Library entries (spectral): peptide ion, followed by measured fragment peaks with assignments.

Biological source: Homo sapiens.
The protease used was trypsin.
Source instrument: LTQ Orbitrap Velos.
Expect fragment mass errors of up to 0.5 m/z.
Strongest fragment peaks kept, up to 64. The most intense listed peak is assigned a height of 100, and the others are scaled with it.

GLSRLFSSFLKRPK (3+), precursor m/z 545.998
327.34/3
374.36/4
383.47/3
391.24/6
395.63/4
400.27/10 y3
401.22/5
406.87/8
414.27/5 b4
415.52/3
420.78/6
426.23/3
438.61/3
454.91/4
459.37/3
464.02/3
466.79/6
481.85/4 y8++
489.15/3
491.38/5
497.42/10 b13+++
503.46/100
504.30/3
510.46/4
511.54/4
518.16/5
524.15/5
528.24/46 y4
529.29/11 y4 isotope
530.43/3
531.49/5
534.23/36
536.84/4
614.90/3
622.44/3
641.49/15 y5
656.07/3
665.35/3
669.80/7
674.30/12 b6
682.60/5
689.51/3
690.52/3
692.43/9
697.13/13 b12++
724.84/10 y12-NH3++ or y12-H2O++
725.65/3
733.19/10 y12++
734.05/5
743.49/3
745.50/8 b13++
754.35/38
755.14/15
761.39/4 b7
770.35/5
778.81/7
788.40/4 y6
798.81/3
830.70/3
831.54/3
848.37/11 b8
875.49/3 y7
995.46/17 b9
996.45/9 b9 isotope
Est. probability: 99%

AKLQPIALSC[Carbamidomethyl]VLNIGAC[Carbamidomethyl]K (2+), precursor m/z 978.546
289.24/5
295.28/5
309.80/5
311.03/13
395.20/8
406.17/5
424.31/14 b4-NH3
435.24/28 y4
523.46/8
600.44/9
635.91/6
651.40/6 b6
662.23/19 y6
704.37/5 b7-H2O
710.04/8 y13++
722.29/8 b7
723.41/6
749.23/5 y14-H2O++
750.84/5
792.09/10
807.04/5
813.27/26 y15-H2O++
813.95/7
816.93/5
818.22/6 b8-NH3
822.75/5
835.14/21 b8
849.08/8
886.06/6
933.10/10
934.05/13 y17-H2O++
934.79/10
947.27/24
948.46/17
953.45/5
956.08/45
960.57/22
968.92/6
1034.24/24 y9
1081.45/7
1082.56/18 b10
1083.45/7 b10 isotope
1084.30/7
1103.78/6
1105.44/8
1121.42/35 y10
1173.87/6
1181.58/6 b11
1193.61/5
1234.38/29 y11
1235.59/7
1278.82/5
1294.97/16
1305.40/38 y12
1418.89/5
1424.52/6
1497.49/5 y14-H2O
1515.62/100 y14
1516.57/35 y14 isotope
1521.67/26 b14
1522.67/10 b14 isotope
1578.70/8 b15
1643.62/12 y15
1756.76/7 y16
Est. probability: 99%

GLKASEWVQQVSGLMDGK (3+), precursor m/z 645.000
299.16/11 b3
319.15/11 y3
398.24/4
450.20/17 y4
459.40/7
467.84/5 y9++
491.27/6 b9-H2O++
500.17/16 b9++
514.43/10
522.77/19 y10-H2O++
551.34/5
563.32/6 y5
564.23/17 b10++
573.00/4
581.51/7 y11++
585.46/4
586.46/7
599.74/36
604.90/30 b11-H2O++
609.69/5
613.81/79 b11++
615.11/5
620.17/55 y6
626.48/10
627.52/6
632.98/10
633.73/5
674.38/9 y12++
676.82/9 b13-H2O++
679.29/8
701.28/9
707.20/100 y7
708.13/8 y7 isotope
716.79/6
728.47/7
732.23/5
742.33/32 b14++
743.70/5
747.47/5
760.64/11
761.81/4
783.93/5
792.33/12
799.30/5
806.32/22 y8
807.78/15 b15++
816.96/6
817.97/7 y15++
819.88/5
828.17/7
829.31/9
841.76/6
842.46/7
852.80/35
853.74/14
865.21/17 b16++
865.91/10
871.52/18 b8
873.08/10 y16-H2O++
894.14/5 b17++
934.45/24 y9
999.47/15 b9
1098.48/9
1127.45/5 b10
Est. probability: 90%

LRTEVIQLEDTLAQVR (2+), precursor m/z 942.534
371.25/4 b3
473.30/5 y4
491.34/4
499.91/3
518.94/4
576.16/4
581.87/5
643.30/3 y11++
665.47/3
669.24/4
671.05/8
677.13/4
684.03/7
687.38/71 y6
688.37/21 y6 isotope
710.43/6
753.18/4
774.94/4
802.28/10 y7
803.57/7
840.35/6 b7
885.86/4
889.71/6
891.15/5
913.50/4 y8-H2O
919.54/5
920.77/13
921.47/7
923.54/3
924.70/18
925.68/4
931.29/10 y8
933.73/37 p-H2O++
934.48/12
990.37/3
1009.82/5
1044.62/11 y9
1045.55/4 y9 isotope
1082.54/12 b9
1083.61/3 b9 isotope
1154.12/7
1154.90/4
1172.67/6 y10
1173.67/4 y10 isotope
1179.48/4 b10-H2O
1180.44/7 b10-NH3
1197.00/6
1197.60/100 b10
1198.61/42 b10 isotope
1199.57/15
1209.38/4
1285.48/12 y11
1286.69/4
1367.57/3
1384.82/11 y12
1385.74/9 y12 isotope
1412.56/7
1513.84/6 y13
1572.00/3
1616.10/3
1666.99/4
1681.64/4
1683.03/3
1710.34/6
Est. probability: 99%

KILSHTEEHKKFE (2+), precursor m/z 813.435
295.16/7 y2
423.20/24 y3
425.31/8 b4-NH3
481.90/6
533.43/7 y4-H2O
537.95/7
546.03/8
551.36/17 y4
561.46/12 b5-H2O
568.63/6
585.30/6
593.65/11
602.26/28
603.00/16
610.85/11
627.71/9
636.44/7 y10++
645.61/6
648.45/6
657.62/62
666.34/67 b11++
666.95/32
674.92/7
676.05/8
688.29/36 y5
693.11/33 y11++
698.41/6
722.03/25
722.73/9
731.09/100
740.18/94 b12++
748.78/14
749.54/46 y12++
764.03/8
774.22/12
777.97/66
778.60/14
780.86/8
782.11/15
791.37/18 b7-H2O
792.16/13
795.58/29
796.55/14
799.18/8
804.60/45 p-H2O++
849.28/18
899.25/6
920.63/9
938.54/27 b8
939.39/10 b8 isotope
946.28/6
962.49/7
1039.41/6
1047.59/14 y8
1072.32/7
1075.52/27 b9
1076.50/9 b9 isotope
1166.75/6
1185.50/17
1203.65/35 b10
1204.50/14 b10 isotope
1253.62/6 y10-H2O
1271.64/18 y10
1385.52/8
Est. probability: 99%

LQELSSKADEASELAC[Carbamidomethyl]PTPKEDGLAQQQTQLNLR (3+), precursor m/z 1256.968
744.43/15 y6
821.39/11
839.49/12
857.50/11 b8 or b24+++
872.64/13
920.04/12 y16++
972.43/30 b9
1000.36/51 y8
1010.38/24
1019.05/23 y18++
1020.05/24
1090.55/17
1099.26/53 y19++
1099.98/16
1102.36/12
1104.92/13
1121.90/20
1128.38/14 y9
1133.89/32
1134.68/32
1135.58/14
1147.81/12
1176.84/12
1182.96/14
1190.93/28 y21++
1191.56/31
1199.40/19 y10
1200.72/100 b22++
1201.69/45
1239.29/27
1240.29/18
1242.33/36
1243.10/15
1245.61/11
1334.66/14 y24++
1335.94/22
1369.55/94 y12
1370.61/31 y12 isotope
1371.76/17
1381.90/14
1390.45/18
1391.38/15
1399.65/43 y25++
1435.77/12
1456.66/34 y26++
1457.77/26
1484.63/17 y13
1492.10/50 y27++
1492.79/36
1501.12/11
1535.00/13
1556.56/15 y28++
1572.25/14
1573.20/22
1591.72/30
1613.52/14 y14
1615.08/13
1627.65/18 b30++
1635.38/21
1643.66/19 y30++
1644.53/29
1700.03/20 y31++
1701.04/14
1838.90/14 y16
Est. probability: 99%